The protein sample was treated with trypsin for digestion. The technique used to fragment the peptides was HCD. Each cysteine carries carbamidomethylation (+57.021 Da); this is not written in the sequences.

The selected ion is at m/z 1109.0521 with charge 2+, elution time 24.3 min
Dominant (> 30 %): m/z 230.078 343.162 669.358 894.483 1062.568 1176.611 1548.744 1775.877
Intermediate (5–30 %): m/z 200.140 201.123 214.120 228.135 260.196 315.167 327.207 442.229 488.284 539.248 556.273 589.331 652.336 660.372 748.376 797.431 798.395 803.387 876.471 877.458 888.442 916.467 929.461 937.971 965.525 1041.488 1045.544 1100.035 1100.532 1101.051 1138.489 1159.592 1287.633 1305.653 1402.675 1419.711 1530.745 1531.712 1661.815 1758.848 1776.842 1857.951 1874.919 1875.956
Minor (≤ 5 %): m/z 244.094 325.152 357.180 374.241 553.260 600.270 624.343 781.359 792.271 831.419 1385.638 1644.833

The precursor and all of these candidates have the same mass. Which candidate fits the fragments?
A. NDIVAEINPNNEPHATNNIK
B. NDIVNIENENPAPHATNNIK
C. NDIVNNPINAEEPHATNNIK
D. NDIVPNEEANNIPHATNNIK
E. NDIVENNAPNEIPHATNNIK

NDIVNIENENPAPHATNNIK (B). The matched b and y ions number 14 for A, 26 for B, 17 for C, 14 for D and 14 for E.

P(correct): 0.99
Ions assigned: b(3) 343.162, y(8) 894.483, y(10) 1062.568, b(2) 230.078, y(14) 1548.744, y(16) 1775.877, y(11) 1176.611, b(6) 669.358, y(13) 1419.711, b(4) 442.229, b(5) 556.273, y(14)-NH3 1531.712, y(15) 1661.815, y(6) 660.372, b(13)-H2O 1402.675, parent-NH3 2+ 1100.532, b(5)-NH3 539.248, y(12) 1305.653, y(17) 1874.919, b(6)-NH3 652.336, y(16)-NH3 1758.848, y(5) 589.331, y(8)-NH3 877.458, y(14)-H2O 1530.745, y(16) 2+ 888.442, a(3) 315.167, y(9) 965.525, y(17) 2+ 937.971, b(9) 1041.488, internal-VN 214.120, y(8)-H2O 876.471, y(4) 488.284, internal-NI-CO 200.140, internal-NI 228.135, y(10)-NH3 1045.544, y(2) 260.196, y(7) 797.431, b(7) 798.395, y(12)-H2O 1287.633, b(10)-NH3 1138.489, parent-H2O 2+ 1100.035, y(11)-NH3 1159.592, y(17)-NH3 2+ 929.461, b(3)-H2O 325.152, internal-EN 244.094, y(3) 374.241, y(15) 2+ 831.419, internal-NIE 357.180, b(7)-NH3 781.359